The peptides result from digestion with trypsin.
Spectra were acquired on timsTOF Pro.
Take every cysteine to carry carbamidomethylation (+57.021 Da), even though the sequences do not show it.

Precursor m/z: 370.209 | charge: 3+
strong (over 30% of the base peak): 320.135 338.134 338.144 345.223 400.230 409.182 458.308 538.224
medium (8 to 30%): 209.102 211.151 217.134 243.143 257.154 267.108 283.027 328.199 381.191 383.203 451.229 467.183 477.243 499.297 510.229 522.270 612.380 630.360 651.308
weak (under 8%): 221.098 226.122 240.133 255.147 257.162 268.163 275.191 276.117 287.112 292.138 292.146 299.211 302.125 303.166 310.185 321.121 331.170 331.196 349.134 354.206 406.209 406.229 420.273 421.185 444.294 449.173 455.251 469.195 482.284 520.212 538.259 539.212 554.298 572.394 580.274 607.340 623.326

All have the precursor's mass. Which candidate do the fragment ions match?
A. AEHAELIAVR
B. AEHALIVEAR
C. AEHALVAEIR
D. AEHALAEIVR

AEHAELIAVR, choice A. Matched fragment ions of the b and y series: 6 for A, 3 for B, 3 for C and 3 for D.

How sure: 0.99
Fragment annotation:
- y3, 345.22
- y4, 458.31
- b3, 338.14
- b4, 409.18
- b5, 538.22
- b6, 651.31
- y2-NH3, 257.16
- y3-NH3, 328.20
- b3-H2O, 320.14
- b5-H2O, 520.21
- a5, 510.23
- HA internal, 209.10
- EH internal, 267.11
- HAEL internal, 451.23